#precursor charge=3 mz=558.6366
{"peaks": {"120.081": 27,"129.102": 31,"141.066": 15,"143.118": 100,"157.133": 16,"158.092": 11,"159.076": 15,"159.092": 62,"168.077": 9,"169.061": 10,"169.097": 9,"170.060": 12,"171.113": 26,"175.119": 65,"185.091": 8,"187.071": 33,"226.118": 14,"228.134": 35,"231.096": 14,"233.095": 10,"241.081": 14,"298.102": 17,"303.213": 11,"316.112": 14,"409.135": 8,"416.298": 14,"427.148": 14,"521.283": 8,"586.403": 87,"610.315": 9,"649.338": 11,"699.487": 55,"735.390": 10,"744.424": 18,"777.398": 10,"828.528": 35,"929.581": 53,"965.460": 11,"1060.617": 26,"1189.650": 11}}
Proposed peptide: GLQGEEMTEIGLLKR, very strong
Chemical formula: C71H124N20O24S; Calculated monoisotopic mass: 1672.8818 Da; Error: +3.7 ppm; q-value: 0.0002; Precursor neutral mass: 1672.888 Da
Fragment annotation:
mz,ion
143.12,a2
158.09,y1-NH3
159.08,internal-GE-CO
169.06,internal-GE-H2O
171.11,b2
175.12,y1
187.07,internal-GE
231.10,internal-TE
233.10,internal-MT
298.10,internal-GEE-H2O
303.21,y2
316.11,internal-GEE
416.30,y3
586.40,y5
699.49,y6
828.53,y7
929.58,y8
1060.62,y9
1189.65,y10

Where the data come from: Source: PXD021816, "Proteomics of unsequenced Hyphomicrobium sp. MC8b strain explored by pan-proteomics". The material is from Hyphomicrobium sp. MC8b. Experimental condition: strain: MC8b; material: cells; medium: mineral minimal medium; time: exponential phase; genome: PRJEB40967. The proteins underwent trypsin digestion. Recorded on Q Exactive HF.